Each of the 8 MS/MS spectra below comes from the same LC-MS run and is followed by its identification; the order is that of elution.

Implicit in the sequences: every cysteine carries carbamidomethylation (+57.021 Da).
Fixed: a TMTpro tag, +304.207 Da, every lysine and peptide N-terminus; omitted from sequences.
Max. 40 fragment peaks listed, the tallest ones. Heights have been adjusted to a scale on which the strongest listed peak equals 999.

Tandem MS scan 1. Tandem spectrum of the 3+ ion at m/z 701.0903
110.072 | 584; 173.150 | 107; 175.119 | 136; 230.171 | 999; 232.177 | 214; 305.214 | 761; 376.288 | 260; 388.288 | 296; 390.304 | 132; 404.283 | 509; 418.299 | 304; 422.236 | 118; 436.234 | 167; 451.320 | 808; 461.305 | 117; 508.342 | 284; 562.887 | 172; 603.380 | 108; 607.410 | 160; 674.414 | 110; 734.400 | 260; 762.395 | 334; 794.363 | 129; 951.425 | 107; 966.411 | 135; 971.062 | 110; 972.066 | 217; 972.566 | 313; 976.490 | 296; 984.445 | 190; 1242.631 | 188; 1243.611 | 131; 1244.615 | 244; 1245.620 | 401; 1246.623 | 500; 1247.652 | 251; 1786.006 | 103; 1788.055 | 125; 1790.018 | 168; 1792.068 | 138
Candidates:
- VGGEDVDQLKK via the M+1 peak, 99%
Measured neutral mass: 2100.249 Da (M+1 peak)
Annotation: 451.320 y1; 562.887 y4^2; 404.283 b1; 461.305 b2; 762.395 b5; 976.490 b7; 376.288 a1; 734.400 a5; 305.214 whole tag

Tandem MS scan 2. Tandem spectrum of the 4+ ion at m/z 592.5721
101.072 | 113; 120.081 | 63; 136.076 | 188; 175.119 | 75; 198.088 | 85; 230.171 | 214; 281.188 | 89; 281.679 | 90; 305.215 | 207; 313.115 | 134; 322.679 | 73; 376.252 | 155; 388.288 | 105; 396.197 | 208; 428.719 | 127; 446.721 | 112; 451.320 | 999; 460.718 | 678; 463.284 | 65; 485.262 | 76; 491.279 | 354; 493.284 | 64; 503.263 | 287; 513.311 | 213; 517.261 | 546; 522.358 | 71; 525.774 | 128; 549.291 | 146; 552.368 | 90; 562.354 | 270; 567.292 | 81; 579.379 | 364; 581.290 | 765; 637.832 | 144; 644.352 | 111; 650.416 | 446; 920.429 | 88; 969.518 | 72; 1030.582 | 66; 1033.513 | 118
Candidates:
- AHMM(ox)EIQIN(deam)GGTIAQK, 90%
Measured neutral mass: 2366.259 Da
Annotation: 451.320 y1; 579.379 y2; 650.416 y3; 376.252 b1; 513.311 b2; 644.352 b3; 322.679 b3^2; 396.197 b4^2; 920.429 b5; 460.718 b5^2; 1033.513 b6; 517.261 b6^2; 581.290 b7^2; 637.832 b8^2; 562.354 y2-NH3; 281.679 y2-NH3^2; 969.518 b6-CH4SO; 101.072 imm(Q); 305.215 whole tag

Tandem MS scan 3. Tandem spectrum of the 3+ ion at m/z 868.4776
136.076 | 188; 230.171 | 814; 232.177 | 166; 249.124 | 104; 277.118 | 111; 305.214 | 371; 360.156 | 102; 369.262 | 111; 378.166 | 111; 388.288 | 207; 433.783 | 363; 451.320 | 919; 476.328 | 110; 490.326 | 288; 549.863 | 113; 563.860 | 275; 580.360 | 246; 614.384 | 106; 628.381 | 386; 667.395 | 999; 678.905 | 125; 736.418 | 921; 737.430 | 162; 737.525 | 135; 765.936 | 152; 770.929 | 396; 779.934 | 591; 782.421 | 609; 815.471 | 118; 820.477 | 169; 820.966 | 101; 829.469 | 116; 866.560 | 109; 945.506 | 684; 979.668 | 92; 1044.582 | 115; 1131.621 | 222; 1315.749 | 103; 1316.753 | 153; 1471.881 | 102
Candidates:
- KELFETDSVYDSEK via the M+1 peak, 99%
Measured neutral mass: 2602.411 Da (M+1 peak)
Annotation: 451.320 y1; 580.360 y2; 667.395 y3; 782.421 y4; 369.262 b1^2; 866.560 b2; 433.783 b2^2; 490.326 b3^2; 563.860 b4^2; 628.381 b5^2; 678.905 b6^2; 736.418 b7^2; 779.934 b8^2; 829.469 b9^2; 770.929 b8-H2O^2; 249.124 internal FE-CO; 277.118 internal FE; 360.156 internal FET-H2O; 378.166 internal FET; 136.076 imm(Y); 305.214 whole tag

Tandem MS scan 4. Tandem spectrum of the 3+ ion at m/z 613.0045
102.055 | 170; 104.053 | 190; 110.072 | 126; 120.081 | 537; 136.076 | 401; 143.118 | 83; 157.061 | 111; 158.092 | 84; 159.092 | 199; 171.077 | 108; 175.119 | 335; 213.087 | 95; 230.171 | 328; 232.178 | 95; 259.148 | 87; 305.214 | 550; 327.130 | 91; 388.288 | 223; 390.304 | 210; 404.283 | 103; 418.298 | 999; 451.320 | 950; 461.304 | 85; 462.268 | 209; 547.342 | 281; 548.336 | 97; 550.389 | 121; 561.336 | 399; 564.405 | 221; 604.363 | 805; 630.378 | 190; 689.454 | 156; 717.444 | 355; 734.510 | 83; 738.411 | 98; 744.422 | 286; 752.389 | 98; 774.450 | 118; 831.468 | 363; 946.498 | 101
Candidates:
- LEGISSN(deam)GGGVVSLSR, 90%
Measured neutral mass: 1835.992 Da
Annotation: 175.119 y1; 462.268 y4; 561.336 y5; 774.450 y8; 831.468 y9; 946.498 y10; 418.298 b1; 547.342 b2; 604.363 b3; 717.444 b4; 158.092 y1-NH3; 390.304 a1; 689.454 a4; 102.055 imm(E); 305.214 whole tag

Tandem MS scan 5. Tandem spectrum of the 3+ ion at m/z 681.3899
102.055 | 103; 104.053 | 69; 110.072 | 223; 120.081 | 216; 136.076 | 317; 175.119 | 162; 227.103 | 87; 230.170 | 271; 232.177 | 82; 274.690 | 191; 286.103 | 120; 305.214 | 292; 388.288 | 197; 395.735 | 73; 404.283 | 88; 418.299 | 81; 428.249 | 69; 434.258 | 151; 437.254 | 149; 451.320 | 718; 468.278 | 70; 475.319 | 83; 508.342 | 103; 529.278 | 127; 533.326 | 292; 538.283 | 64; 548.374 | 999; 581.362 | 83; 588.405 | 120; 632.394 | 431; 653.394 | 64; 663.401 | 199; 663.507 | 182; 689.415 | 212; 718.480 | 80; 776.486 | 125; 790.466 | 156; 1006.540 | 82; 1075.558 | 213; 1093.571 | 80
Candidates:
- EVVGTTDSVMGLPK via the M+1 peak, 99%
Measured neutral mass: 2041.148 Da (M+1 peak)
Annotation: 451.320 y1; 548.374 y2; 274.690 y2^2; 718.480 y4; 434.258 b1; 533.326 b2; 632.394 b3; 689.415 b4; 790.466 b5; 1006.540 b7; 1093.571 b8; 1075.558 b8-H2O; 102.055 imm(E); 104.053 imm(M); 305.214 whole tag

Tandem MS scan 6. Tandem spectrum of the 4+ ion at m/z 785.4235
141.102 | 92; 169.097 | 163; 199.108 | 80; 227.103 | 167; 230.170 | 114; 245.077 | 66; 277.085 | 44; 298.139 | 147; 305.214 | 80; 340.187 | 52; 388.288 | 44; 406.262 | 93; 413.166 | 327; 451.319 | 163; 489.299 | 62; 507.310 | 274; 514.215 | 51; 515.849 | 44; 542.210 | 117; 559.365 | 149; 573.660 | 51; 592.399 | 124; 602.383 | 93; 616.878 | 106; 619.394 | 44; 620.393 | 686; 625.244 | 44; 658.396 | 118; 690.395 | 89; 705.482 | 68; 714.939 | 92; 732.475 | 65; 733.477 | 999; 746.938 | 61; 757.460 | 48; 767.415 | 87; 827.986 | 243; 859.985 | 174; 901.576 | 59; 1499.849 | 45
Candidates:
- TTILPAEEEMPEIM(ox)DSFKK via the M+1 peak, 90%
Measured neutral mass: 3137.665 Da (M+1 peak)
Annotation: 451.319 y1; 515.849 y3^2; 559.365 y4^2; 616.878 y5^2; 690.395 y6^2; 746.938 y7^2; 859.985 y9^2; 573.660 y9^3; 406.262 b1; 507.310 b2; 620.393 b3; 733.477 b4; 901.576 b6; 658.396 y6-CH4SO^2; 714.939 y7-CH4SO^2; 827.986 y9-CH4SO^2; 489.299 b2-H2O; 602.383 b3-H2O; 592.399 a3; 705.482 a4; 141.102 internal PA-CO; 169.097 internal PA; 199.108 internal PE-CO; 227.103 internal PE; 298.139 internal PAE; 340.187 internal PEI; 305.214 whole tag

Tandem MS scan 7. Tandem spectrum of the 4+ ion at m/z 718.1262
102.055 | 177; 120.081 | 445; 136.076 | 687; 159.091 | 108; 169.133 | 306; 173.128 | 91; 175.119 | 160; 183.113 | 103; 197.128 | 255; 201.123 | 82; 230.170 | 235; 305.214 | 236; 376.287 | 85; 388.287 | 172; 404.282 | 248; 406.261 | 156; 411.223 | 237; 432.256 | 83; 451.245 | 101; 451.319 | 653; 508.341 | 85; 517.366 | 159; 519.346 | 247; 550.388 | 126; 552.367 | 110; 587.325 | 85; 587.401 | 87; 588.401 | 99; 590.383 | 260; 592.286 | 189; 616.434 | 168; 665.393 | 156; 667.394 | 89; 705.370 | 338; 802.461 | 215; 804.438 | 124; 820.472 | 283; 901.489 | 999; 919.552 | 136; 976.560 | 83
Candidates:
- TIAETVGNTVDENGYVPVICGLSR via the M+1 peak, 90%
- TIAETVGNTVDEN(deam)GYVPVICGLSR, 10%
The 1 Da shift has two readings: isotope or deamidation.
Measured neutral mass: 2868.476 Da (M+1 peak)
Annotation (best match): 175.119 y1; 432.256 y4; 592.286 y5; 705.370 y6; 804.438 y7; 901.489 y8; 451.245 y8^2; 406.261 b1; 519.346 b2; 590.383 b3; 820.472 b5; 976.560 b7; 802.461 b5-H2O; 169.133 internal VP-CO; 173.128 internal TV-CO; 183.113 internal TV-H2O; 197.128 internal VP; 201.123 internal TV; 102.055 imm(E); 136.076 imm(Y); 305.214 whole tag

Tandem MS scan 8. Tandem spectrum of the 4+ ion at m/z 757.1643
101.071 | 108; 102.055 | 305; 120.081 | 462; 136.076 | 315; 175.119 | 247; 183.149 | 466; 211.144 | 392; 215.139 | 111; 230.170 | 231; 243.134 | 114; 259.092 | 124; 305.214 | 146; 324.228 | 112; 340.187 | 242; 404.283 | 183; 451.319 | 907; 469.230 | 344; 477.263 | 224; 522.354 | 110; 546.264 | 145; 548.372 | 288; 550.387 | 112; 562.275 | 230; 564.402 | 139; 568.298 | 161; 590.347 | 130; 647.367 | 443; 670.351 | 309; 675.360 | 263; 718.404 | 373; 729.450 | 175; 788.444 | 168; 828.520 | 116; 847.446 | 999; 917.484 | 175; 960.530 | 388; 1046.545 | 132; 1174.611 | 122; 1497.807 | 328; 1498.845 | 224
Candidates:
- GDLGAELPIEEVPILQEEIINLCR via the M+1 peak, 99%
Measured neutral mass: 3024.628 Da (M+1 peak)
Annotation: 175.119 y1; 562.275 y4; 675.360 y5; 788.444 y6; 917.484 y7; 1497.807 y12; 477.263 b2; 590.347 b3; 647.367 b4; 718.404 b5; 847.446 b6; 960.530 b7; 324.228 internal LPI; 340.187 internal ELP; 469.230 internal PIEE; 568.298 internal PIEEV; 101.071 imm(Q); 102.055 imm(E); 305.214 whole tag

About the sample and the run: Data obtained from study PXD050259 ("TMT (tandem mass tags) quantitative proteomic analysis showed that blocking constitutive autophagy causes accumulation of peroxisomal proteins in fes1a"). This one is from Arabidopsis thaliana. Conditions of this sample: material: seedlings; medium: MS solid medium. For digestion, trypsin was used. Instrument: Q Exactive HF, HCD.